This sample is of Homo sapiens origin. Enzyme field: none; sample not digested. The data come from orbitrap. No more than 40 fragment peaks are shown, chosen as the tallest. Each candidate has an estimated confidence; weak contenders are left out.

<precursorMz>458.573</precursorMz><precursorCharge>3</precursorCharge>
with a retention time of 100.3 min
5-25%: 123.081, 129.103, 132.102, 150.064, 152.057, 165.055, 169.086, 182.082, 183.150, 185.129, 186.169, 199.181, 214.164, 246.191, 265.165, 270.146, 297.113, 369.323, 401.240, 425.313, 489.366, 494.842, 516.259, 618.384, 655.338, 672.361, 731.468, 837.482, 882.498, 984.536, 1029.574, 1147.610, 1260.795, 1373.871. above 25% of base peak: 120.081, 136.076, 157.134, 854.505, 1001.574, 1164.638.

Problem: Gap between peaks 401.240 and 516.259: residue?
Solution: With a residue mass of 115.027, aspartate (D) matches the gap of 115.019.

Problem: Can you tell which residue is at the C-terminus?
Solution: Y (tyrosine).

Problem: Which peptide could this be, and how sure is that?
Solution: RLMDRPIFYY (almost certain)

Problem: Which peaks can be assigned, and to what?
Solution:
mz,ion
120.081,imm. F
136.076,imm. Y
182.082,y(1)
401.240,b(3)
516.259,b(4)
655.338,b(5)-NH3
672.361,b(5)
854.505,a(7)
882.498,b(7)
1001.574,a(8)
1029.574,b(8)

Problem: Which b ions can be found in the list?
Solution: b3, b4, b5, b7 and b8.

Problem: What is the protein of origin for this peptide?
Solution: N-acetylgalactosamine-6-sulfatase (GALNS, P34059), residues 376 to 385.

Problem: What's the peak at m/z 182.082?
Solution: For m/z 182.082, the assignment is y(1): the last residue (Y), charge 1+.

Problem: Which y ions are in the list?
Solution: y1.